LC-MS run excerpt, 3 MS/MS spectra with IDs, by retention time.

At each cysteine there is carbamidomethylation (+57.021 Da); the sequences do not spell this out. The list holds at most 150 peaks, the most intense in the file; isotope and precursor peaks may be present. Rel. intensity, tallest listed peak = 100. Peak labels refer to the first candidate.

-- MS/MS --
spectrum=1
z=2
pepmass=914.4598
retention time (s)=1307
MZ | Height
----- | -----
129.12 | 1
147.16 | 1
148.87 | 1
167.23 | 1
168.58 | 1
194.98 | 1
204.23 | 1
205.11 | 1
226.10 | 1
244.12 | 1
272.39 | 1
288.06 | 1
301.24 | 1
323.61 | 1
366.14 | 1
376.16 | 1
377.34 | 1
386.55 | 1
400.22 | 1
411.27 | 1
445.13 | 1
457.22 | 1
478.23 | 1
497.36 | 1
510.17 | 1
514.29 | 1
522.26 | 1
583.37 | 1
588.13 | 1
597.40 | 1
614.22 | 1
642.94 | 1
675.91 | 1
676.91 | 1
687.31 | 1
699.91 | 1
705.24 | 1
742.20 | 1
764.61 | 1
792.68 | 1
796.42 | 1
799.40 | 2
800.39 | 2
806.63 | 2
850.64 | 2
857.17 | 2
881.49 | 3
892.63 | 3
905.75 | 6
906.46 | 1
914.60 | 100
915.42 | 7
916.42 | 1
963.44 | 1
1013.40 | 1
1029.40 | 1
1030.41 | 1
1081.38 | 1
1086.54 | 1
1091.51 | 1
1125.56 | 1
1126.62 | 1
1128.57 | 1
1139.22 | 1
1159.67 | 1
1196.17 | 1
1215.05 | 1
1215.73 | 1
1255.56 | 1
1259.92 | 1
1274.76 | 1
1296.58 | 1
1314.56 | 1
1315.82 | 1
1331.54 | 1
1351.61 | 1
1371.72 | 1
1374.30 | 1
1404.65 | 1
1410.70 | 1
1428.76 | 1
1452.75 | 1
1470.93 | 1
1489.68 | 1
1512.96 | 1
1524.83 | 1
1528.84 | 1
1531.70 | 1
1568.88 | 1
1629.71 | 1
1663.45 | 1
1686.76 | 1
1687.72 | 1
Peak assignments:
- y1, 147.16
- y4, 514.29
- y6, 742.20
- y9 2+, 522.26
- y12, 1371.72
- y13, 1428.76
- y14 2+, 764.61
- y16 2+, 850.64
- b3, 301.24
- b4, 400.22
- b5, 457.22
- b11, 1086.54
- b13, 1314.56
- y1-H2O, 129.12
- y4-NH3, 497.36
- y13-H2O, 1410.70
- b13-H2O, 1296.58
- a15, 1524.83
- prec-H2O 2+, 905.75
Ranking:
1. KATVGQAEEATIDHTEK	99%
Modifications: none
Chemical formula: C76H126N22O30
Protein's organism: Mus musculus
Observed mass: 1826.905 Da
Stretches of unproven order: A2-T3, Q6-E8, E9-T11, I12-D13, H14-E16

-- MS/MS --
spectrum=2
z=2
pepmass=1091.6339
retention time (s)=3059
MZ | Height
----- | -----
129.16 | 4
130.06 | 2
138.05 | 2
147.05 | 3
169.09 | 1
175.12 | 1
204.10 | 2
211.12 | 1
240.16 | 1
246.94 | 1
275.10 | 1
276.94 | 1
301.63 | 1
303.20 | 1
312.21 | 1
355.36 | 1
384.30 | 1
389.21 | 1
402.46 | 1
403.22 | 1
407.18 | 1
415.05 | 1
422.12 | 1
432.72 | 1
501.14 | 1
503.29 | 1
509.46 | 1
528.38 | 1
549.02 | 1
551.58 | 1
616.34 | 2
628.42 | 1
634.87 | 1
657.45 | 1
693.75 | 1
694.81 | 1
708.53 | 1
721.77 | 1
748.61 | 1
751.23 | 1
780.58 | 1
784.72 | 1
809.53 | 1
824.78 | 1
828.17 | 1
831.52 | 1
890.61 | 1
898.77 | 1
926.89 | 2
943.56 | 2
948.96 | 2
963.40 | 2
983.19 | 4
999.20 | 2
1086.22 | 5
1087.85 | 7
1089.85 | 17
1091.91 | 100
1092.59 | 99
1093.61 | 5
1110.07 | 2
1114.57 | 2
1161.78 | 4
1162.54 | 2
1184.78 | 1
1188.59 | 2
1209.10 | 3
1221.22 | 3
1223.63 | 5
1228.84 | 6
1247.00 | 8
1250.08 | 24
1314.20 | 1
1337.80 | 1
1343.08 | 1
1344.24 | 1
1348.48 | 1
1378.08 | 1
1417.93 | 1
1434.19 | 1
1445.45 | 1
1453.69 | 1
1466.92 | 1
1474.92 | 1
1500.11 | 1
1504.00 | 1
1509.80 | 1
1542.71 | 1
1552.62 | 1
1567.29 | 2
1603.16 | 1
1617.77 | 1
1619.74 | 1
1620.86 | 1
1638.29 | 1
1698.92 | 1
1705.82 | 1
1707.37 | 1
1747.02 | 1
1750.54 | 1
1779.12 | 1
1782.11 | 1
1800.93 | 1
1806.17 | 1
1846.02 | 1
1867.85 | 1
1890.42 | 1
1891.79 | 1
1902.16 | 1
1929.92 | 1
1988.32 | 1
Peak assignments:
- y1, 147.05
- y4, 402.46
- y5, 503.29
- y6, 616.34
- y11, 1087.85
- y12, 1184.78
- y18 2+, 963.40
- b11, 1223.63
- b17 2+, 926.89
- b18 2+, 983.19
- y1-H2O, 129.16
- b2-H2O, 240.16
Ranking:
1. KEVFRPLKPAGEVDLTALAK	99%
Modifications: none
Chemical formula: C100H168N26O28
Observed mass: 2181.253 Da
Stretches of unproven order: K1-E2, V3-K8, A10-G11, E12-D14

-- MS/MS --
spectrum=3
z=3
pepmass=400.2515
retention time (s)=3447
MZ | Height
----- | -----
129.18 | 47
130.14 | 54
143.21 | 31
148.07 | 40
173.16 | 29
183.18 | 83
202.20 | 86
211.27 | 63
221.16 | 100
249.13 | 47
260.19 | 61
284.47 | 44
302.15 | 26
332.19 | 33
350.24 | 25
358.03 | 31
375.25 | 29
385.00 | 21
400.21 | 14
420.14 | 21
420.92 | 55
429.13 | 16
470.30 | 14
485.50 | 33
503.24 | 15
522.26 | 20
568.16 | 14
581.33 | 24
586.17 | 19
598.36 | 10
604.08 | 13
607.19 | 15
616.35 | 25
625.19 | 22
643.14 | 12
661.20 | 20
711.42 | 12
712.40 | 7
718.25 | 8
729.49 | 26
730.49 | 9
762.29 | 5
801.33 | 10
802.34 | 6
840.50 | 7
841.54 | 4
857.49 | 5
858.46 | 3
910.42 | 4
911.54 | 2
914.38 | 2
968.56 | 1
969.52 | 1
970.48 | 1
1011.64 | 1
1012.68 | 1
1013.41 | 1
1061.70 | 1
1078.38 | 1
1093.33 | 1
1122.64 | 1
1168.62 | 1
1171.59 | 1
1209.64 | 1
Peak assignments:
- y2, 260.19
- y3, 375.25
- y4, 503.24
- y5, 616.35
- y6, 729.49
- y7, 857.49
- y7 2+, 429.13
- y1-H2O, 129.18
- y5-H2O, 598.36
- y7-NH3, 840.50
- b4 or b8 2+, 470.30
- y6 iso1, 730.49
- y7-NH3 iso1, 841.54
- y7 iso1, 858.46
Ranking:
1. EVIQILKDLK	99%
Modifications: none
Chemical formula: C55H99N13O16
Observed mass: 1197.733 Da
Stretches of unproven order: E1-I3, L9-K10

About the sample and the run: Sample source (organism): Mus musculus. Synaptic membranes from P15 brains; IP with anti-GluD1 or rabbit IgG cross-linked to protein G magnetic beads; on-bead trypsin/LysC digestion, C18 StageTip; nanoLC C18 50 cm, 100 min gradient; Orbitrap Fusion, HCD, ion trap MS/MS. Sample conditions: strain: Swiss; material: brain synaptic membrane fraction; time: postnatal day 15; extract: immunoprecipitation, on-bead tryptic digest. enzyme=trypsin. Which instrument and fragmentation? Orbitrap Fusion Lumos and HCD. Fragment masses are of low resolution, good to about 0.5 m/z.